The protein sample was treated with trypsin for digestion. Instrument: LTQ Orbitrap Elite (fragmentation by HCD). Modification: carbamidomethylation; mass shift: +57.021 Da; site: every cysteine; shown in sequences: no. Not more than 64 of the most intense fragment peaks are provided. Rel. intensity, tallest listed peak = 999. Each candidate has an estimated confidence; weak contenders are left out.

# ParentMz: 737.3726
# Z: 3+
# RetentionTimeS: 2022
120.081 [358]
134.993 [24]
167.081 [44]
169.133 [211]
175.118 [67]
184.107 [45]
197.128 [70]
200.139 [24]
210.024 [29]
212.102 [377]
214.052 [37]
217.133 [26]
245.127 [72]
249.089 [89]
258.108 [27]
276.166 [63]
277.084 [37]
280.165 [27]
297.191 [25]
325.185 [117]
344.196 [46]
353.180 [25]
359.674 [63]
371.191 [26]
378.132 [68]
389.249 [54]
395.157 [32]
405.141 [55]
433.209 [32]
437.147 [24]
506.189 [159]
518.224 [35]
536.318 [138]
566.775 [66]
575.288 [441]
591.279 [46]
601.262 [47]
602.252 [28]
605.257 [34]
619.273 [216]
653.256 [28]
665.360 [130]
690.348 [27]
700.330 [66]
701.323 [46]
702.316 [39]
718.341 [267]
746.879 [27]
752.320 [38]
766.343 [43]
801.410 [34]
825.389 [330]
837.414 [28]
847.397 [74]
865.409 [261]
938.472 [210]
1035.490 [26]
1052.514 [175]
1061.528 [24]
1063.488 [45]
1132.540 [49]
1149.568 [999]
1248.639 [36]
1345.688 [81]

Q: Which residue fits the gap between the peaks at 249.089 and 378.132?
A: Observed difference: 129.043. Matching residue: glutamate (E). Residue mass: 129.043.

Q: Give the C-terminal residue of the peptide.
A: R (arginine).

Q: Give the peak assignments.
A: imm F = 120.081; int. PV-CO = 169.133; y1 = 175.118; int. PN-CO = 184.107; int. PV = 197.128; int. PN = 212.102; int. FP-CO = 217.133; int. FP = 245.127; b2 = 249.089; int. EQ = 258.108; y2 = 276.166; int. M(ox)E = 277.084; int. PNI = 325.185; int. VFP = 344.196; int. EQI-H2O = 353.180; int. EQI = 371.191; b3 = 378.132; y3 = 389.249; int. M(ox)EQ = 405.141; int. CEF = 437.147; b4 = 506.189; int. M(ox)EQI = 518.224; y4 = 536.318; y9-NH3++ = 566.775; y9++ = 575.288; a5 = 591.279; b5-H2O = 601.262; b5-NH3 = 602.252; b5 = 619.273; y5 = 665.360; a6 = 690.348; b6-H2O = 700.330; b6 = 718.341; y12++ = 746.879; b7-CH4SO = 801.410; y6 = 825.389; a7 = 837.414; b7-H2O = 847.397; b7 = 865.409; y7 = 938.472; y8-NH3 = 1035.490; y8 = 1052.514; b9 = 1061.528; y9-NH3 = 1132.540; y9 = 1149.568; y10 = 1248.639; y11 = 1345.688

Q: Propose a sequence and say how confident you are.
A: TM(ox)EQIVFPVPNICEFLTR
Conf.: firm, 99%

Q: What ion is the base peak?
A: The ion y9 accounts for m/z 1149.568: the last 9 residues (PNICEFLTR), charge 1+.

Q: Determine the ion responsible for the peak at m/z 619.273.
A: Ion: b5. m/z: 619.273. Corresponds to the first 5 residues (TMEQI), charge 1+.

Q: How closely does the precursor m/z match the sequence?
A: Expected m/z 737.3710; deviation +2.2 ppm.